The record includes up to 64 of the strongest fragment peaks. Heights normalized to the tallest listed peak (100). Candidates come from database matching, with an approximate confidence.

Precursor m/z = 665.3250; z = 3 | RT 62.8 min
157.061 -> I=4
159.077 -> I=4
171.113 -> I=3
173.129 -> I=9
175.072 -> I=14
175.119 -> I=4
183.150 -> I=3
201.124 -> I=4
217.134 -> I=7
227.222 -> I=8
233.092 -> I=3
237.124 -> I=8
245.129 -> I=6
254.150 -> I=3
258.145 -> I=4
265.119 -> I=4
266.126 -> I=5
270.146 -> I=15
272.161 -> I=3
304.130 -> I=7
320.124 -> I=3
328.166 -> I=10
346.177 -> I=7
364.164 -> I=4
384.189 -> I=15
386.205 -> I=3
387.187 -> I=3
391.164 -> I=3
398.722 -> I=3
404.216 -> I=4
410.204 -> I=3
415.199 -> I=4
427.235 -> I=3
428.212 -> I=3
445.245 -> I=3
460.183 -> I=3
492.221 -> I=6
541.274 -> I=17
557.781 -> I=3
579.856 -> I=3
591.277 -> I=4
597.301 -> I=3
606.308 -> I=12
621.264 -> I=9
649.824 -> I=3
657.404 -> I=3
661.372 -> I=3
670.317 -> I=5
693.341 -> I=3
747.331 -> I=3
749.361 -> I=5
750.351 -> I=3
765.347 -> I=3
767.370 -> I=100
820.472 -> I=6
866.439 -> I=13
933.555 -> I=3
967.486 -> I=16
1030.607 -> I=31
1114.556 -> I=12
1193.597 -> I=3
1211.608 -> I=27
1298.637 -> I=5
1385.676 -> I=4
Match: SSLGTYSSPFTVPEHQEK, very strong, 99%
Calculated monoisotopic mass: 1992.9429 Da; Precursor error: +5.2 ppm; Share of listed intensity explained: 80%; Organism: Danio rerio; Measured neutral mass: 1992.953 Da
Fragment annotation:
157.061  b2-H2O
159.077  int. GT
171.113  int. LG
173.129  int. SL-CO
175.072  b2
201.124  int. SL
217.134  int. PF-CO
237.124  int. TY-CO
245.129  int. PF
254.150  int. LGT-H2O
258.145  y2-H2O
265.119  int. TY
266.126  int. HQ
270.146  b3-H2O
272.161  int. LGT
328.166  int. PFT-H2O
346.177  int. PFT
364.164  int. PEH
384.189  y6 2+
386.205  y3-H2O
387.187  y3-NH3
404.216  y3
428.212  b5-H2O
445.245  int. PFTV
492.221  int. PEHQ
541.274  y4
557.781  y9 2+
591.277  b6-H2O
597.301  y10-H2O 2+
606.308  y10 2+
621.264  int. PEHQE
649.824  y11 2+
670.317  y5
693.341  y12 2+
749.361  y6-H2O
750.351  y6-NH3
765.347  b8-H2O
767.370  y6
866.439  y7
967.486  y8
1114.556  y9
1193.597  y10-H2O
1211.608  y10
1298.637  y11
1385.676  y12

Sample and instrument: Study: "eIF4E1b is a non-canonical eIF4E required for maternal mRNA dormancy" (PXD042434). This one is from Danio rerio. Digestion of the proteins employed trypsin. Ions fragmented via HCD.